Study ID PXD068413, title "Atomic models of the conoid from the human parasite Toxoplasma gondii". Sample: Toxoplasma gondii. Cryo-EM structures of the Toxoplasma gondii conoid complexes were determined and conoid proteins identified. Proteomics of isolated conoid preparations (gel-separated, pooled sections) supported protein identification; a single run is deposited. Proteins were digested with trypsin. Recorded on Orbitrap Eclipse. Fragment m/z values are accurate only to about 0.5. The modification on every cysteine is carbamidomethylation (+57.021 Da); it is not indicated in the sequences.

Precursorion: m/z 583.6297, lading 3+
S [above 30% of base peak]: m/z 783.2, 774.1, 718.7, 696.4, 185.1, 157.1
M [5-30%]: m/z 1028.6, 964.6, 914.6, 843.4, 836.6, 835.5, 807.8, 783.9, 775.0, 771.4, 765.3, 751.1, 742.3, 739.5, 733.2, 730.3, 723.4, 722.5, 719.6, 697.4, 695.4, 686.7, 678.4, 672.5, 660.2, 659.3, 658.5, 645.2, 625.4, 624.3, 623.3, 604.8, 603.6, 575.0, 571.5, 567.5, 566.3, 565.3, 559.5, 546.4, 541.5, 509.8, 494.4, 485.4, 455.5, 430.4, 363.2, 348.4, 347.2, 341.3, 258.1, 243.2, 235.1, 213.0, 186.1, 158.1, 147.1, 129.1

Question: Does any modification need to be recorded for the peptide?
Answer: Yes, modified as follows: oxidation on M12.

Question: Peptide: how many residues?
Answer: The peptide has 15 residues.

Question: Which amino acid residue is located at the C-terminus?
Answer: It is lysine (K).

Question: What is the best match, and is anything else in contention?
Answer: ALETQNKELVEM[Oxidation]AEK
Certainty: firm

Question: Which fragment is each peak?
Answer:
  147.1 y1
  347.2 y3
  494.4 y4
  623.3 y5
  722.5 y6
  835.5 y7
  964.6 y8
  718.7 y12^2
  783.2 y13^2
  185.1 b2
  914.6 b8
  129.1 y1-H2O
  258.1 y2-H2O
  774.1 y13-H2O^2
  157.1 a2
  624.3 y5 isotope
  723.4 y6 isotope